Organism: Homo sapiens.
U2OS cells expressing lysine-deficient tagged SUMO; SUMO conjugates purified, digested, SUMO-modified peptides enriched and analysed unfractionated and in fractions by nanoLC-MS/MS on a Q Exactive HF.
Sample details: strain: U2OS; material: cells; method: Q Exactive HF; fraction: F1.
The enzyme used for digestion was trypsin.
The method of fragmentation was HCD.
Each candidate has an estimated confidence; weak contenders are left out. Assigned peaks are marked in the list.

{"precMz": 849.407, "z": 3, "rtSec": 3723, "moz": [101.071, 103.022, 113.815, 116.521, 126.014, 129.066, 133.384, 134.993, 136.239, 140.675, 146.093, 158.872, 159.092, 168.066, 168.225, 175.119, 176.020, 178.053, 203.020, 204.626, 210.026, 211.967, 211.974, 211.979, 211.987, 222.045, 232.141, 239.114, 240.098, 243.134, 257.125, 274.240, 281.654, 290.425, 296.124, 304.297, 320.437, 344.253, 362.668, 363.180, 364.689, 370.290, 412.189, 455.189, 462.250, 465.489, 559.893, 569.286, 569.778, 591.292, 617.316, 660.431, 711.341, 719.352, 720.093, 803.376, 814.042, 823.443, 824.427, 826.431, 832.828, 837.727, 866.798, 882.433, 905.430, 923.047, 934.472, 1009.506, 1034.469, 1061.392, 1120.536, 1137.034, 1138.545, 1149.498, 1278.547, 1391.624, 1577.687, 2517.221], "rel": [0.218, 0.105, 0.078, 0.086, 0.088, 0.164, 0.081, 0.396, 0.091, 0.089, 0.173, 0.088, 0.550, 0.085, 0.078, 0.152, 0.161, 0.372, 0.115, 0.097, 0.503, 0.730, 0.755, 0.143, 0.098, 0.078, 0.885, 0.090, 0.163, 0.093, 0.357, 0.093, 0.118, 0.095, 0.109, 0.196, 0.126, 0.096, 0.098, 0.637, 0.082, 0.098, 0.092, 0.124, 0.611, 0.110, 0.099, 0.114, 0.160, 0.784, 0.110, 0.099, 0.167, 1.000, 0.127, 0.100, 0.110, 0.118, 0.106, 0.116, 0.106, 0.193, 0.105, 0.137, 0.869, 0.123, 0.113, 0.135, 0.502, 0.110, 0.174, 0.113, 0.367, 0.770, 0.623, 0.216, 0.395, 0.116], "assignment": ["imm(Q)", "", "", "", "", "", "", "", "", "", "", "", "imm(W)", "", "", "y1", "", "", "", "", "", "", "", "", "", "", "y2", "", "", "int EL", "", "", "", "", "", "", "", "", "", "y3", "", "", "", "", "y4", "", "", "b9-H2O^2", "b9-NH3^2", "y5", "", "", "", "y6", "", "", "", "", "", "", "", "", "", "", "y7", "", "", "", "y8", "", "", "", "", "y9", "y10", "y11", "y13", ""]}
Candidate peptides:
#1 EWRQKLQGELEDEWQEVMGR: 99%
Mods: none
Elemental formula: C110H168N32O36S
Calculated mass: 2545.2020 Da
From protein: NF-kappa-B inhibitor-like protein 1 (NFKBIL1, Q9UBC1)
Residues whose order the peaks leave open: E1-Q7, G8-E9